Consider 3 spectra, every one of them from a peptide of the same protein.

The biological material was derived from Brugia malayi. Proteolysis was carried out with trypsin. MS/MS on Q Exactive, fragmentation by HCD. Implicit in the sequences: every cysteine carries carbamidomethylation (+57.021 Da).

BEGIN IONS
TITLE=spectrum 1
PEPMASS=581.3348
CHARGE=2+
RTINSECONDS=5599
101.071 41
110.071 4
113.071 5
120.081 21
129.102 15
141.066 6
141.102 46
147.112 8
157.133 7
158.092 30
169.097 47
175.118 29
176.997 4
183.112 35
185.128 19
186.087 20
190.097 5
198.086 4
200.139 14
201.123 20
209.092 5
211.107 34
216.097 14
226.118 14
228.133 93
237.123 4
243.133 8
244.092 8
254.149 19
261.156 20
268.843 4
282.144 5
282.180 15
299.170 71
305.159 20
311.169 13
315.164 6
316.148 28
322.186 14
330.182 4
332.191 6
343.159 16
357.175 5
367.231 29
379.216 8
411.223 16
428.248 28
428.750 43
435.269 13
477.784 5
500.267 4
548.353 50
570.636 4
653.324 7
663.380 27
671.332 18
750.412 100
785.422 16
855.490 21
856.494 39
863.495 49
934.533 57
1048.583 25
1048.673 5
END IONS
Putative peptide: INALSDIIFR (secure, 99%)
Matched peaks: 750.412 y(6); 228.133 b(2); 299.170 b(3); 934.533 y(8); 548.353 y(4); 863.495 y(7); 183.112 int LS-H2O; 211.107 b(2)-NH3; 158.092 y(1)-NH3; 175.118 y(1); 316.148 int LSD; 663.380 y(5); 1048.583 y(9); 120.081 Imm-F; 201.123 int LS; 305.159 y(2)-NH3; 186.087 int NA; 185.128 int AL; 200.139 a(2); 322.186 y(2); 435.269 y(3); 157.133 int AL-CO; 332.191 y(5)²⁺; 282.144 b(3)-NH3

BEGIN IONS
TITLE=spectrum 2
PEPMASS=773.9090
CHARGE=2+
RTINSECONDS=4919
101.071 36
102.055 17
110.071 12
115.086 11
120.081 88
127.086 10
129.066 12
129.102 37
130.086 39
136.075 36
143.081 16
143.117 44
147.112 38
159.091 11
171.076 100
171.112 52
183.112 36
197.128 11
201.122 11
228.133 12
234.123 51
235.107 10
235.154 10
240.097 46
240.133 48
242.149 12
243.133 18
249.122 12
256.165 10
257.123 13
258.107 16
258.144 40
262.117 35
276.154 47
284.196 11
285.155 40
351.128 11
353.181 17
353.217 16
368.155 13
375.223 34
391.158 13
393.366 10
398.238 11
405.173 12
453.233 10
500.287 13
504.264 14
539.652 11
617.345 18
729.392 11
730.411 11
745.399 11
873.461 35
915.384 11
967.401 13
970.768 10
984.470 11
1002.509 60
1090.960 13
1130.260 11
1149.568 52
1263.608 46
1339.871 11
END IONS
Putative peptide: IGINFEQQLEVEK (secure, 99%)
Matched peaks: 120.081 Imm-F; 1002.509 y(8); 171.112 b(2); 1149.568 y(9); 234.123 int NF-CO; 276.154 y(2); 1263.608 y(10); 240.097 int EQ-H2O; 143.117 a(2); 285.155 int GIN; 258.144 y(2)-H2O; 130.086 y(1)-NH3; 147.112 y(1); 129.102 y(1)-H2O; 101.071 Imm-Q; 262.117 int NF; 873.461 y(7); 375.223 y(3); 243.133 int LE; 617.345 y(5); 102.055 Imm-E; 258.107 int EQ; 504.264 y(4); 257.123 int QQ; 391.158 int NFE; 242.149 int QL; 405.173 int FEQ; 228.133 int IN; 745.399 y(6); 284.196 b(3); 398.238 b(4)

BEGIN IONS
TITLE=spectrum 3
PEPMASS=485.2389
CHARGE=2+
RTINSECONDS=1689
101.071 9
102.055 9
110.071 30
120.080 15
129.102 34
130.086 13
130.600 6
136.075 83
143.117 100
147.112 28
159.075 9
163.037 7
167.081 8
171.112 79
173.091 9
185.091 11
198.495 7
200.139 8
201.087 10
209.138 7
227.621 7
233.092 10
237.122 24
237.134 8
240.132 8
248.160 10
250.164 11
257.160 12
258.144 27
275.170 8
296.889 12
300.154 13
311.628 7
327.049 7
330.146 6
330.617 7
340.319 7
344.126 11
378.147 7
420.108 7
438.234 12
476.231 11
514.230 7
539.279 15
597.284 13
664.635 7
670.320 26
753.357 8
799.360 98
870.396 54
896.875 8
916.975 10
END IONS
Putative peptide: VAEMTYQK (secure, 99%)
Matched peaks: 143.117 a(2); 799.360 y(6); 136.075 Imm-Y; 171.112 b(2); 870.396 y(7); 129.102 y(1)-H2O; 147.112 y(1); 258.144 y(2)-NH3; 670.320 y(5); 539.279 y(4); 300.154 b(3); 130.086 y(1)-NH3; 257.160 y(2)-H2O; 438.234 y(3); 476.231 parent-H2O²⁺; 233.092 int MT; 201.087 int AE; 173.091 int AE-CO; 101.071 Imm-Q; 102.055 Imm-E; 275.170 y(2); 514.230 b(5)-H2O

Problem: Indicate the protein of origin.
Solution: Vitellogenin domain-containing protein (Bm14109, A0A4E9FEZ1).